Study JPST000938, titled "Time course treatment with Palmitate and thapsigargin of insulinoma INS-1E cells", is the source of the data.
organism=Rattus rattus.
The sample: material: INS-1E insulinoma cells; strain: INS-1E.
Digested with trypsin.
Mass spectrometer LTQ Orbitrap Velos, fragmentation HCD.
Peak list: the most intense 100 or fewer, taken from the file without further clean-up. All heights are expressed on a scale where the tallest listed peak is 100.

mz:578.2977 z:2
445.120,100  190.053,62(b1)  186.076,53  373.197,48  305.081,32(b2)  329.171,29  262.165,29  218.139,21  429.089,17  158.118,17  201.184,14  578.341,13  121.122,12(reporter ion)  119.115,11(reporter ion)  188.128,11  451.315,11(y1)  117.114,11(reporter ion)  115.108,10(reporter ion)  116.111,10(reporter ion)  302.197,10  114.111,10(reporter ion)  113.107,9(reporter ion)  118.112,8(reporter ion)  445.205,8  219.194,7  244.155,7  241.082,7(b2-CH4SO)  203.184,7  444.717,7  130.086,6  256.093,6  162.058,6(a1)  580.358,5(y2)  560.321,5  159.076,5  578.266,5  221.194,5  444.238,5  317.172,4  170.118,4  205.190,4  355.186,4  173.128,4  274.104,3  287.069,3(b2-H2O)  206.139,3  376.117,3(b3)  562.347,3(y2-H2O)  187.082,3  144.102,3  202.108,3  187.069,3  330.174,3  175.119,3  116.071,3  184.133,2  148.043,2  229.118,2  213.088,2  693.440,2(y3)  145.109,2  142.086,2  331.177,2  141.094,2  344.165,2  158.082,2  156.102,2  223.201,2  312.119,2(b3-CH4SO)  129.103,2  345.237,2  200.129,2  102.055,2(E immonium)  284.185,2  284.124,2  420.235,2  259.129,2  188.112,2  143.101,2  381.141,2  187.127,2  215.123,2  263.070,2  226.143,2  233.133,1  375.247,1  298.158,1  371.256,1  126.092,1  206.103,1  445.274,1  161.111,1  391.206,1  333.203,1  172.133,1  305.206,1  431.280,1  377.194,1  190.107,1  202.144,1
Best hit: (ac)-M(ox)DASLEK(itraq8)
Confidence: firm, 99%
Formula: C41[13C]7H82N11[15N]O18S; Share of listed intensity explained: 28%; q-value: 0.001; From protein: Pyridoxal-dependent decarboxylase domain-containing protein 1 (Pdxdc1, A0A1W2Q6L1); Protein positions: 1-7; Precursor neutral mass: 1154.581 Da; Order taken from the database: none